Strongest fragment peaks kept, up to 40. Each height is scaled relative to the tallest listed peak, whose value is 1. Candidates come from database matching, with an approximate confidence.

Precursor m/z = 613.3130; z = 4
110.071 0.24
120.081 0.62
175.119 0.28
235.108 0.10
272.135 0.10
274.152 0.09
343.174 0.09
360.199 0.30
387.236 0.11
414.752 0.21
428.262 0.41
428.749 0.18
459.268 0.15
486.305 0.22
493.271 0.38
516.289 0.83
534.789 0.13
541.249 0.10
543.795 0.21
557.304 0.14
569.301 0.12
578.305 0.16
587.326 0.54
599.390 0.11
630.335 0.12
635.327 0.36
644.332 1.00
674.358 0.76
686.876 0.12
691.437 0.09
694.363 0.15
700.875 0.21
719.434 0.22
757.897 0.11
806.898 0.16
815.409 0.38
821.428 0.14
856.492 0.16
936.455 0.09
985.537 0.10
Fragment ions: 175.119 -> y1 +R | 360.199 -> y3 +AN | 459.268 -> y4 +V | 516.289 -> y5 +G | 587.326 -> y6 +A | 674.358 -> y7 +S | 821.428 -> y8 +F | 936.455 -> y9 +D | 719.434 -> b5 | 856.492 -> b6 +H | 428.749 -> b6^2 | 985.537 -> b7 +E | 493.271 -> b7^2 | 543.795 -> b8^2 +T | 644.332 -> b10^2 +SN | 700.875 -> b11^2 +I | 757.897 -> b12^2 +N | 815.409 -> b13^2 +D | 272.135 -> y2-NH3 | 343.174 -> y3-NH3 | 534.789 -> b8-H2O^2 | 578.305 -> b9-H2O^2 | 635.327 -> b10-H2O^2 | 806.898 -> b13-NH3^2 | 691.437 -> a5 | 235.108 -> int FS | 110.071 -> H immonium | 120.081 -> F immonium
Shortlist: {"[+144.1021]-RLTGFHETSNINDFSAGVANR": "99%"}
Mods: an iTRAQ 4-plex tag on the N-terminus
Calculated monoisotopic mass: 2449.2220 Da
Explained intensity: 81%
Bonds covered: 14 of 20
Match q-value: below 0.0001
Protein: Glutamine synthetase (Glul, P15105)
Species: Mus musculus

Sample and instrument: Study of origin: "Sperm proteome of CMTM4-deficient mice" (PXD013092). Sample origin: Mus musculus. Sample details: material: sperm; itraq mix: Cmtm4 knockout and wild type. Proteolysis: trypsin. Acquisition instrument: Q Exactive.